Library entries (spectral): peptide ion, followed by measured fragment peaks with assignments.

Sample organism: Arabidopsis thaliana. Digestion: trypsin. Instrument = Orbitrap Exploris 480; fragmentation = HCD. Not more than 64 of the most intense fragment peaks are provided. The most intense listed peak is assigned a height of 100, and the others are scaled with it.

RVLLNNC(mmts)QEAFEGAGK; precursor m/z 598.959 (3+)
710.434  100 "b6"
596.390  69 "b5"
608.307  58 "y6"
122.010  57
482.346  56 "b4"
332.195  55 "y4"
369.262  55 "b3"
679.343  55 "y7"
808.386  54 "y8"
227.290  43
120.081  37 "imm(F)"
859.428  35 "b7"
204.135  28 "y2"
461.235  26 "y5"
129.103  25 "y1-H2O"
919.420  25 "y9-NH3"
682.438  19 "a6"
227.306  18
936.449  17 "y9"
275.173  17 "y3"
987.492  16 "b8"
831.432  16 "a7"
792.295  15
355.721  14 "b6++"
693.407  14 "b6-NH3"
147.113  13 "y1"
790.376  13 "y8-H2O"
443.229  12 "y5-H2O"
692.753  11
229.095  11 "internal-NN"
258.109  10 "internal-QE"
454.350  9 "a4"
405.180  9 "internal-AFEG"
568.397  8 "a5"
240.099  8 "internal-QE-H2O"
256.177  8 "b2"
185.165  8
325.151  8
460.218  8 "y9-NH3++"
381.717  8
421.708  8 "b7-NH3++"
232.141  7
191.118  7 "internal-AF-CO"
334.142  7 "internal-FEG"
186.124  7 "y2-H2O"
201.123  7
183.077  7
315.647  7
1099.499  7 "b9-NH3"
170.651  7
430.222  7 "b7++"
922.279  7
431.193  7
648.742  7
970.464  7 "b8-NH3"
175.119  6
167.032  6
1620.513  6
219.114  6 "internal-AF"
241.082  6
173.094  6
426.880  6
182.069  6
703.160  6
P(correct): 0.99

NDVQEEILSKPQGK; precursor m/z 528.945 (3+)
429.247  100 "y4"
227.291  94
230.078  89 "b2"
620.337  72 "y11-NH3++"
129.103  72 "y1-H2O"
644.373  63 "y6"
757.460  58 "y7"
670.355  47
202.082  39 "a2"
619.842  32 "y11-H2O++"
120.081  28
870.545  27 "y8"
184.072  27
1128.631  26 "y10"
435.774  26 "y8++"
187.108  25 "y2-NH3"
999.586  25 "y9"
557.342  25 "y5"
228.136  24 "internal-VQ"
227.307  23
204.135  22 "y2"
628.846  20 "y11++"
147.113  20 "y1"
329.148  19 "b3"
742.797  19
241.083  19
185.056  16
175.119  15
555.808  15 "y10-H2O++"
258.109  14 "internal-QE"
455.216  13
159.114  13
199.181  13 "internal-IL-CO"
429.279  13
370.125  13
482.227  12
216.135  12 "internal-SK"
610.838  12
413.898  11
937.348  11
379.235  11 "y7++"
226.119  11 "internal-PQ"
130.087  11 "y1-NH3"
215.140  10
565.320  10
227.176  10 "internal-IL"
267.100  10
225.087  10
136.076  10
315.167  10 "y3-NH3"
296.943  9
585.269  9
211.108  9
676.924  9
177.048  8
372.177  8 "internal-EEI"
223.073  8
146.964  8
P(correct): 0.99

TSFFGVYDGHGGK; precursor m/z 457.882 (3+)
120.081  100 "imm(F)"
733.328  40 "y7"
889.419  29 "y9"
161.093  26 "a2"
136.076  20 "imm(Y)"
267.150  20 "internal-FF-CO"
570.264  16 "y6"
129.103  16 "y1-H2O"
189.088  15 "b2"
207.114  12 "internal-SF-CO"
455.237  12 "y5"
130.066  10
318.146  9 "b3-H2O"
227.296  8
205.098  8 "internal-FG"
367.167  7 "y7++"
261.157  7 "y3"
518.746  7 "y10++"
404.226  7
143.082  7
159.092  7
715.319  7 "y7-H2O"
1036.489  7 "y10"
832.399  6 "y8"
445.215  6 "y9++"
352.167  5 "internal-FFG"
646.327  5
295.145  5 "internal-FF"
333.189  5
871.413  4 "y9-H2O"
235.109  4 "internal-SF"
219.150  4
398.217  4 "y4"
171.077  4 "b2-H2O"
416.703  4 "y8++"
420.198  3
157.098  3 "internal-GV"
228.122  3 "y5++"
175.120  3
423.241  3
195.088  3 "internal-GH"
204.135  2 "y2"
530.200  2
552.255  2 "y6-H2O"
147.113  2 "y1"
304.167  2 "internal-FGV"
589.306  2
145.061  2
247.145  2
473.179  2 "internal-YDGH"
601.274  2
743.315  2
672.406  2
488.285  2
259.145  2
246.125  2
532.286  2
197.129  2
177.103  2 "internal-FG-CO"
279.098  2 "internal-YD"
616.344  2
629.269  2
749.384  2
367.139  2 "internal-DGHG"
P(correct): 0.99

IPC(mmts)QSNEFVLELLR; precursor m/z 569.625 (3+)
120.081  100 "imm(F)"
643.415  96 "y5"
227.299  56
818.319  56 "b7"
530.331  50 "y4"
742.483  36 "y6"
401.289  28 "y3"
175.119  23 "y1"
965.392  17 "b8"
243.134  13 "internal-LE"
705.235  10 "internal-PC(mmts)QSNE"
375.116  10 "internal-PC(mmts)Q"
288.204  9 "y2"
462.149  9 "internal-PC(mmts)QS"
790.323  8 "a7"
948.372  8
689.276  8 "b6"
322.711  7
405.283  6
215.140  6 "internal-LE-CO"
889.551  6 "y7"
271.177  5 "y2-NH3"
536.347  5
688.395  5
132.207  5
438.038  5
643.483  5
1104.044  5
444.137  5
127.044  4
172.777  4
311.044  4
391.006  4
P(correct): 0.99

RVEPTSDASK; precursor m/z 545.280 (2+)
785.383  100 "b7"
129.103  36 "y1-H2O"
943.450  35 "b9"
227.288  32
234.146  29 "y2"
227.304  28
517.294  28
147.113  26 "y1"
536.275  22 "precursor-H2O++"
856.418  22 "b8"
130.087  21 "y1-NH3"
305.184  15 "y3"
583.322  14 "b5"
432.702  11
977.986  11
807.090  11
1022.820  11
915.460  11 "a9"
705.343  11 "y7"
467.837  10
395.481  10
216.320  10
269.162  9
153.697  9
237.239  9
140.645  9
1008.797  9
270.078  9
139.893  9
P(correct): 0.99